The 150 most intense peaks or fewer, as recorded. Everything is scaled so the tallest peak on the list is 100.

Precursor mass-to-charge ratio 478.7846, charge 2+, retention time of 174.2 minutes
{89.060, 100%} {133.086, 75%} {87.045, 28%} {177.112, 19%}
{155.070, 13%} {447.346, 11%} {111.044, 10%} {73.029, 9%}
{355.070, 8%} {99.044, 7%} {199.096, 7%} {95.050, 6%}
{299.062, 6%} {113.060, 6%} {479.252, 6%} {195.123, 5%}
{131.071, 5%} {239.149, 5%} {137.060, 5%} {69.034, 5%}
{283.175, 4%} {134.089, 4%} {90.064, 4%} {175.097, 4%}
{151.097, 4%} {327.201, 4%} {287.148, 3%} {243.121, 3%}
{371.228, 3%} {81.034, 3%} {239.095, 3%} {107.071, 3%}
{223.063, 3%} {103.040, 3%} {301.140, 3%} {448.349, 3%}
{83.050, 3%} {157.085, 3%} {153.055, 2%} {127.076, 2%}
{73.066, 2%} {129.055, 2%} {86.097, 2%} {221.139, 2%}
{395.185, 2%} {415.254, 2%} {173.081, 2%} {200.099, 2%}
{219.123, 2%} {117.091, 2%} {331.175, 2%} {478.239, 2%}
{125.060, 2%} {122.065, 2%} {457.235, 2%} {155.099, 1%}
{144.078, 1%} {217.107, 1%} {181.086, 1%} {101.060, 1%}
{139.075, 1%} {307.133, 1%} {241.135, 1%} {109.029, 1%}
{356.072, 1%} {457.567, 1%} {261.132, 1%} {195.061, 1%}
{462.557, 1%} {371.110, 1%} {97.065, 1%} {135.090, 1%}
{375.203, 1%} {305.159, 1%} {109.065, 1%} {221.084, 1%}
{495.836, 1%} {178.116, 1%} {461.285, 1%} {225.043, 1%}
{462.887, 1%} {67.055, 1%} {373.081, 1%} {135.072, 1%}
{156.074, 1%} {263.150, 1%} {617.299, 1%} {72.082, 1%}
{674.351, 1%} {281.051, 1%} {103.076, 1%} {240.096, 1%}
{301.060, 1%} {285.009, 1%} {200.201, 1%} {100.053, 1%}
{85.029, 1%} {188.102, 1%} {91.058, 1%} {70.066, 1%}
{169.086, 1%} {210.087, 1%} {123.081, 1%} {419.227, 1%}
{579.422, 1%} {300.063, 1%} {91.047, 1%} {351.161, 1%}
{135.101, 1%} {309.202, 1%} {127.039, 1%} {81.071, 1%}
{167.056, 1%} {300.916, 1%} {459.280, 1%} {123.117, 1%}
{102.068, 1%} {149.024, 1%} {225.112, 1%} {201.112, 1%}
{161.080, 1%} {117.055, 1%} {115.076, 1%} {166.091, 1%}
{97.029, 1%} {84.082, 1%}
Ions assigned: none made
Best hit: no peptide assigned
Observed mass: 955.555 Da

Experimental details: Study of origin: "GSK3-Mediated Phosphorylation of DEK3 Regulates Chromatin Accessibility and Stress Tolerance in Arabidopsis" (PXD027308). Material from Arabidopsis thaliana was analysed. Experimental condition: material: seedling nuclei; time: 10 days old; treatment: GFP immunoprecipitation; extract: anti-GFP pull-down of cross-linked nuclear extract. The sample was digested using trypsin. Peptides were fragmented with HCD and the spectra were recorded on Q Exactive.